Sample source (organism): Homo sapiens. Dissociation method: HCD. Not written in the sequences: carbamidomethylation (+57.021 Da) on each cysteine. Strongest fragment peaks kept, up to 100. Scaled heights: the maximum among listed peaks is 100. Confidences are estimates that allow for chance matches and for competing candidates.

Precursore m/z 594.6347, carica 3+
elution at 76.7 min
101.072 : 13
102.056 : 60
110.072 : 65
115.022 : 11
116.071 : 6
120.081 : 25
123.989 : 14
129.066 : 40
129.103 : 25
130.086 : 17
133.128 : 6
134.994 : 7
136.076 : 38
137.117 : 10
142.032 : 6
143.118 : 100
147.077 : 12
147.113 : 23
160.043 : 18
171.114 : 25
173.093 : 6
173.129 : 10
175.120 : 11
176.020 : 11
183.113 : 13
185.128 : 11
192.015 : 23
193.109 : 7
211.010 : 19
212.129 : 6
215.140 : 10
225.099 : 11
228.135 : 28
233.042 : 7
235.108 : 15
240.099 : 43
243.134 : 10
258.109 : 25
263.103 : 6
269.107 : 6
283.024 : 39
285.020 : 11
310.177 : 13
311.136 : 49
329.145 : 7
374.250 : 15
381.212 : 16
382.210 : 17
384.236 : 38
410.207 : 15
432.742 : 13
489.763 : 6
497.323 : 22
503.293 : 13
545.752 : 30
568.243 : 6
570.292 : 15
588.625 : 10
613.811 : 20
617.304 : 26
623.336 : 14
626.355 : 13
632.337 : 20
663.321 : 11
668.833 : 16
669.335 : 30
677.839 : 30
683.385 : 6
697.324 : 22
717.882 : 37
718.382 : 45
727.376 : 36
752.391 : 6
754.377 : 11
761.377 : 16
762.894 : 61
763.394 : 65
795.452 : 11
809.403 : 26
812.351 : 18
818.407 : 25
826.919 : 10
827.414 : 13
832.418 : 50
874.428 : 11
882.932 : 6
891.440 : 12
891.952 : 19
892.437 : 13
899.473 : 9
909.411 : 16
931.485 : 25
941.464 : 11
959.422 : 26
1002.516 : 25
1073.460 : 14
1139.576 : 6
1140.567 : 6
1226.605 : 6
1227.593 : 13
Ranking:
1. EQAVQSHAVAEEEARK 0.99
Mods: none; Precursor error: +6.7 ppm; Bonds covered: 14 of 15; Organism: Homo sapiens; Measured neutral mass: 1780.882 Da
Peaks accounted for: 101.072 imm Q | 102.056 a1 | 110.072 imm H | 129.103 y1-H2O | 130.086 y1-NH3 | 147.113 y1 | 240.099 b2-H2O | 258.109 b2 | 311.136 b3-H2O | 329.145 b3 | 374.250 y3 | 410.207 b4-H2O | 503.293 y4 | 570.292 y10++ | 588.625 prec-H2O+++ | 613.811 y11++ | 632.337 y5 | 668.833 y12-H2O++ | 677.839 y12++ | 727.376 y13++ | 754.377 y14-NH3++ | 761.377 y6 | 762.894 y14++ | 763.394 y14++ isotope | 818.407 y15-NH3++ | 826.919 y15++ | 827.414 y15++ isotope | 832.418 y7 | 891.440 prec++ | 931.485 y8 | 1002.516 y9 | 1139.576 y10 | 1226.605 y11